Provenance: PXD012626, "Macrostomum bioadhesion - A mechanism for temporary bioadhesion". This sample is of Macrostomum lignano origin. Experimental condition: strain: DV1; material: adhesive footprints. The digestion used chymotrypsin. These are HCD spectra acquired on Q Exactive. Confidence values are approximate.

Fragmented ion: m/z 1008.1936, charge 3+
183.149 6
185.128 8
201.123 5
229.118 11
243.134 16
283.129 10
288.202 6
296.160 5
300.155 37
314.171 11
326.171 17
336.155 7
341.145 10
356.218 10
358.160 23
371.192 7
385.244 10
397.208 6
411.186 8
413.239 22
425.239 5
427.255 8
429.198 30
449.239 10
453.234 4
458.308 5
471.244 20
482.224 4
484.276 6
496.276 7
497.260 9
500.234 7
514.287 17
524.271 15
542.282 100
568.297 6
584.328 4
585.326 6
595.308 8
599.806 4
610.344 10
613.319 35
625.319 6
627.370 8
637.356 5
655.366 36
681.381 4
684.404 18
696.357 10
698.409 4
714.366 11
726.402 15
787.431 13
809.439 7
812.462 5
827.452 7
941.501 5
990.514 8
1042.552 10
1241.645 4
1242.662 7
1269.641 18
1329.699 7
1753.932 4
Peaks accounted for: [(288.202, "y(2)"), (458.308, "y(4)"), (599.806, "b(11)++"), (613.319, "y(11)-NH3++"), (684.404, "y(6)"), (787.431, "b(7)"), (812.462, "y(7)"), (941.501, "y(8)"), (1042.552, "y(9)"), (1241.645, "a(12)"), (1242.662, "y(11)"), (1269.641, "b(12)"), (1329.699, "y(12)"), (1753.932, "y(16)")]
Proposed sequence: RLLSSETPQDAAPIDVSSLTEQPEGIRL (0.90)
Modified residues: none
Formula: C129H216N36O47
Monoisotopic mass: 3021.5619 Da
Explained intensity: 18%
Cleavages seen: 11 of 27
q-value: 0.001
Observed mass: 3021.559 Da
Stretches of unproven order: R1-T7, P8-A11, P13-V16, S18-L19, P23-E24, G25-I26, R27-L28